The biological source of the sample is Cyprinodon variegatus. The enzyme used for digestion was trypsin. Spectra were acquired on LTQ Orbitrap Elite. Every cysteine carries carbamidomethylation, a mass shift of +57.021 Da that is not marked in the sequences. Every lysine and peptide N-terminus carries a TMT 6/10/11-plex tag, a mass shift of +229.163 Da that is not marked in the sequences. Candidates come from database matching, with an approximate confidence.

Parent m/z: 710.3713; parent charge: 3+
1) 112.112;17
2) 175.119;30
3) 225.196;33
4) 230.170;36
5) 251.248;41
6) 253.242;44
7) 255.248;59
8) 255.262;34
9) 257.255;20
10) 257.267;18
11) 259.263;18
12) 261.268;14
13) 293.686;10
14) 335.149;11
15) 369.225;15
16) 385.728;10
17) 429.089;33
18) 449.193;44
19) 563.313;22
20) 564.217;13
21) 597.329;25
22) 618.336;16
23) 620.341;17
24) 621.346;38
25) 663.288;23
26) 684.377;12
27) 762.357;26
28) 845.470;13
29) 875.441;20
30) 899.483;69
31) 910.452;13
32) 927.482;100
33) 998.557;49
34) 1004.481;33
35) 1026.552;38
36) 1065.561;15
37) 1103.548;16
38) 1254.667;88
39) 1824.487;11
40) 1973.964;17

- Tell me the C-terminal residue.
  Arginine (R)

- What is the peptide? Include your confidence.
  NRNPSEVVELVVDNCR
Confidence: 99%

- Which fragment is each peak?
  175.119 [y1], 230.170 [intact tag], 335.149 [y2], 449.193 [y3], 563.313 [b8^2+], 564.217 [y4], 597.329 [b3-17], 663.288 [y5], 684.377 [b10^2+], 762.357 [y6], 875.441 [y7], 899.483 [a6], 910.452 [b6-17], 927.482 [b6], 998.557 [a7], 1004.481 [y8], 1026.552 [b7], 1103.548 [y9], 1254.667 [b9]

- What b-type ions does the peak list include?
  b6, b7, b8, b9 and b10.

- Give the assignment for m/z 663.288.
  m/z 663.288 = y5; the last 5 residues (VDNCR), charge 1+.